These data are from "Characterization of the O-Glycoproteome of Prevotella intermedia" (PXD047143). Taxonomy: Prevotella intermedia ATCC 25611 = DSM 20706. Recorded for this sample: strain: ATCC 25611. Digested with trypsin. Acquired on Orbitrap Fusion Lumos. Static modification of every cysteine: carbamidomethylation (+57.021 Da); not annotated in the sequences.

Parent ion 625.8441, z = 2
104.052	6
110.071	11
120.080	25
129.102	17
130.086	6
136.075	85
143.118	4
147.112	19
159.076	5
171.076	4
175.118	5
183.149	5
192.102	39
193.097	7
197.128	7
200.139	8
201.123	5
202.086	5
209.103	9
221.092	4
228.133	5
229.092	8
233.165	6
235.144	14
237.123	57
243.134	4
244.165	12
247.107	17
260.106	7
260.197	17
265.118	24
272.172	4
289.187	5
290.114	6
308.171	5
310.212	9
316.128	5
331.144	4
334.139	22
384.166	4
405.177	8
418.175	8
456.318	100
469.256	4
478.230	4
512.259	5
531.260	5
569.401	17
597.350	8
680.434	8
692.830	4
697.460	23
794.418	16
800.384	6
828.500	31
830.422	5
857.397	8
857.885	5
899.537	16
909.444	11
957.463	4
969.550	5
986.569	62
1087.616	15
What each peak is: 104.052 (imm. M) | 129.102 (y1-H2O) | 130.086 (y1-NH3) | 136.075 (imm. Y) | 147.112 (y1) | 159.076 (int SA) | 197.128 (int PV) | 237.123 (a2) | 247.107 (b2-H2O) | 260.106 (int MQ) | 260.197 (y2) | 265.118 (b2) | 290.114 (int SAM) | 310.212 (int IPV) | 331.144 (int AMQ) | 334.139 (b3-H2O) | 405.177 (b4-H2O) | 418.175 (int SAMQ) | 456.318 (y4) | 569.401 (y5) | 680.434 (y6-NH3) | 697.460 (y6) | 828.500 (y7) | 899.537 (y8) | 969.550 (y9-NH3) | 986.569 (y9) | 1087.616 (y10)
Candidates:
* YTSAMQIPVLK (confident, 99%)
Chemical formula: C57H95N13O16S
Mass error: -0.3 ppm
Explained intensity: 68%
Neutral mass: 1249.674 Da
Order not fixed by the main ion series: P8-V9